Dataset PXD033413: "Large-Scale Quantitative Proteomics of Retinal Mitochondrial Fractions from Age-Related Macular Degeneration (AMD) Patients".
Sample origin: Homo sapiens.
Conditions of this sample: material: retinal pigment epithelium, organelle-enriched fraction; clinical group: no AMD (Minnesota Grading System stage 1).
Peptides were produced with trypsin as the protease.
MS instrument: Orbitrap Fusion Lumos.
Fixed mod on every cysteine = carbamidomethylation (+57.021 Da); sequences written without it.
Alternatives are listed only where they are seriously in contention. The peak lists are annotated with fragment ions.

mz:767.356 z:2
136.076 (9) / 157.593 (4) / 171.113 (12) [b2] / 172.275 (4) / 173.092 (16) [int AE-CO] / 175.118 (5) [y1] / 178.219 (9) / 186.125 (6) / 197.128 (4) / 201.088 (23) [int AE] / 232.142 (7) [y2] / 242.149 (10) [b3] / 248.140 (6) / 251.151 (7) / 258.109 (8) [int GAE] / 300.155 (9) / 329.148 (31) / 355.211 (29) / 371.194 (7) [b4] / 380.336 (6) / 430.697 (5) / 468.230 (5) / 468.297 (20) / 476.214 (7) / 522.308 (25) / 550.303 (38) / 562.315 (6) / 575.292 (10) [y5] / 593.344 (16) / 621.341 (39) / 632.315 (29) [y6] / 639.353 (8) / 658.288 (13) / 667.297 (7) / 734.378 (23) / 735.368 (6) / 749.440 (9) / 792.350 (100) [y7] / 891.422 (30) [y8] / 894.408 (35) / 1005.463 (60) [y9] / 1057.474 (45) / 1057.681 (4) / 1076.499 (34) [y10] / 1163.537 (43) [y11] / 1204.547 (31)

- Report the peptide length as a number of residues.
  It contains 15 residues.

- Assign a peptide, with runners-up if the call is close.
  {"LGAESANVCGSQQGR": "99%"}

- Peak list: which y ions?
  y1, y2, y5, y6, y7, y8, y9, y10 and y11.